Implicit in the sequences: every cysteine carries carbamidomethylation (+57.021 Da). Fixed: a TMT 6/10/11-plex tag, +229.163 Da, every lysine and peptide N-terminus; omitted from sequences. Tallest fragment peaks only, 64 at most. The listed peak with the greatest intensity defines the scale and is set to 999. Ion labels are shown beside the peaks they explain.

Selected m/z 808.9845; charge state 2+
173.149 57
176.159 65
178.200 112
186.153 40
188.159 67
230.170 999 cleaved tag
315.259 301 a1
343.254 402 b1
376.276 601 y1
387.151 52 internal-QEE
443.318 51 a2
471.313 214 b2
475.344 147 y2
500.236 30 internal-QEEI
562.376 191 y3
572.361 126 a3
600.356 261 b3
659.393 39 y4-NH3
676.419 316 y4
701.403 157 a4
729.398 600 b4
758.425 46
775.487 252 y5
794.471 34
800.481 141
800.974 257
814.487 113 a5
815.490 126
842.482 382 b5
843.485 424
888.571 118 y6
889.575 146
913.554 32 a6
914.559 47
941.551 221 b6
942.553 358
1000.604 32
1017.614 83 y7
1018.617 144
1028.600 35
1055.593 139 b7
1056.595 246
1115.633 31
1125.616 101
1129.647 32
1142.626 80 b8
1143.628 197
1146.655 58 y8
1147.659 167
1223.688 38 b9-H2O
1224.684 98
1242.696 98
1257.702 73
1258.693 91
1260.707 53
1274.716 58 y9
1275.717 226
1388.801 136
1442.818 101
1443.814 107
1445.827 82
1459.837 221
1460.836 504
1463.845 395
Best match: LQEEIVNSVK [0.99]
Mods: only the fixed ones
Formula: C66[13C]8H127N15[15N]2O22
Precursor mass error: -0.4 ppm
Matched intensity: 54%
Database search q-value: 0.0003
Organism: Mus musculus
Residues whose order the peaks leave open: none

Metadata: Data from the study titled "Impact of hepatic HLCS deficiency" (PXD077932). Species of origin: Mus musculus. The sample: run type: fraction series; material: liver; genotype: Hlcs floxed; time: 24 h fasted; tmt mix: eGFP-injected control and iCre-injected Hlcs liver knockout; fraction: 3. Protease: trypsin. Instrument and fragmentation method: Orbitrap Fusion Lumos, HCD.